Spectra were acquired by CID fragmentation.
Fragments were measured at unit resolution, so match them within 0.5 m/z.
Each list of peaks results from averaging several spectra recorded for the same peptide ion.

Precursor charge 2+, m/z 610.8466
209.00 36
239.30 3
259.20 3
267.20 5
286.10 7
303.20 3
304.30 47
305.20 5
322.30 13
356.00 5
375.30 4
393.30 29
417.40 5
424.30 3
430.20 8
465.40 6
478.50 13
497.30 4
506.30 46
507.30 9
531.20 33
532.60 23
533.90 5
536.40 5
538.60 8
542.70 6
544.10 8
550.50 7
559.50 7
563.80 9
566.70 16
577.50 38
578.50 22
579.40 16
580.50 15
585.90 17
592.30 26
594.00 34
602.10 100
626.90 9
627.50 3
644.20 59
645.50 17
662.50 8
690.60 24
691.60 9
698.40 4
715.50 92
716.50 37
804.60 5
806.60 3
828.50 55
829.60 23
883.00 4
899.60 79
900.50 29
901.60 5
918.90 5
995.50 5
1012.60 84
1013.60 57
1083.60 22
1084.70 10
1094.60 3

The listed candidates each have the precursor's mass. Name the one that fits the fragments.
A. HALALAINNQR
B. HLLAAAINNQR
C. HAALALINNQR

A, that is, HALALAINNQR.

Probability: 99%
Fragment assignments: 303.20 [y2]; 417.40 [y3]; 531.20 [y4]; 644.20 [y5]; 715.50 [y6]; 828.50 [y7]; 899.60 [y8]; 1012.60 [y9]; 1083.60 [y10]; 209.00 [b2]; 322.30 [b3]; 393.30 [b4]; 506.30 [b5]; 577.50 [b6]; 690.60 [b7]; 804.60 [b8]; 286.10 [y2-NH3]; 698.40 [y6-NH3]; 995.50 [y9-NH3]; 304.30 [b3-H2O]; 375.30 [b4-H2O]; 559.50 [b6-H2O]; 662.50 [a7]; 602.10 [parent-H2O++]; 507.30 [b5 13C]; 691.60 [b7 13C]; 716.50 [y6 13C]; 829.60 [y7 13C]; 1013.60 [y9 13C]; 1084.70 [y10 13C]